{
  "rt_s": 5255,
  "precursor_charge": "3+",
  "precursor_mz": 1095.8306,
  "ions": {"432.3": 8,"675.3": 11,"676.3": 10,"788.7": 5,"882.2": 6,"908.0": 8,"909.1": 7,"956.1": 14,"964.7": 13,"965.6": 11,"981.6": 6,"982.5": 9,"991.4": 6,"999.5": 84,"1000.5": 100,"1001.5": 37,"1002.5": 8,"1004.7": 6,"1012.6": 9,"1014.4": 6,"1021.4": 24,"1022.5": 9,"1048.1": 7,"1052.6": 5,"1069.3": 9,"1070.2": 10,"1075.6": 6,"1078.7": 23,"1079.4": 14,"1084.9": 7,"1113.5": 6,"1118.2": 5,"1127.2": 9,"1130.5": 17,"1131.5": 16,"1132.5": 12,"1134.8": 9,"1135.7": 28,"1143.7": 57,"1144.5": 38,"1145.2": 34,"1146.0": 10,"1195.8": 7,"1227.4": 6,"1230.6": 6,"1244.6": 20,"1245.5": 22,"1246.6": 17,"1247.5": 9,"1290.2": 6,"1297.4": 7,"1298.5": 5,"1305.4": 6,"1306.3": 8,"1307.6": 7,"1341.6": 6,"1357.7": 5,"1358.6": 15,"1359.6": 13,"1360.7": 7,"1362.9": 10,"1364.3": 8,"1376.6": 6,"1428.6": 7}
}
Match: ADNNFNKEQ(deam)Q(deam)NAFYEILNMPNLNEEQR
Probability correct: 0.10
Lower-ranked matches: ADNNFNKEQQ(deam)N(deam)AFYEILNMPNLNEEQR - 0.10; ADNNFNKEQ(deam)QN(deam)AFYEILNMPNLNEEQR - 0.10; ADNNFNKEQQN(deam)AFYEILN(deam)MPNLNEEQR - 0.10
Localization is not certain.
Measured neutral mass: 3284.470 Da
Annotation for the first candidate:
- 432.3: y3
- 675.3: y5
- 882.2: y14²⁺
- 964.7: b16²⁺
- 981.6: y8-H2O
- 999.5: y8
- 1012.6: b17-H2O²⁺
- 1021.4: b17²⁺
- 1048.1: y17²⁺
- 1078.7: b18²⁺
- 1113.5: y9-NH3
- 1130.5: y9
- 1143.7: b19²⁺
- 1244.6: y10
- 1306.3: b22²⁺
- 1357.7: y11
- 1358.6: b12-H2O
- 1359.6: b12-H2O+i
- 1362.9: y22²⁺
- 1376.6: b12

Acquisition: Sample origin: Homo sapiens. The sample: material: breast cancer cell line chromatin; extract: chromatin immunoprecipitation (RIME). The protease used was trypsin. How were the spectra acquired? On LTQ Orbitrap Velos, using CID. Low-resolution MS/MS; allow 0.5 m/z on fragment masses.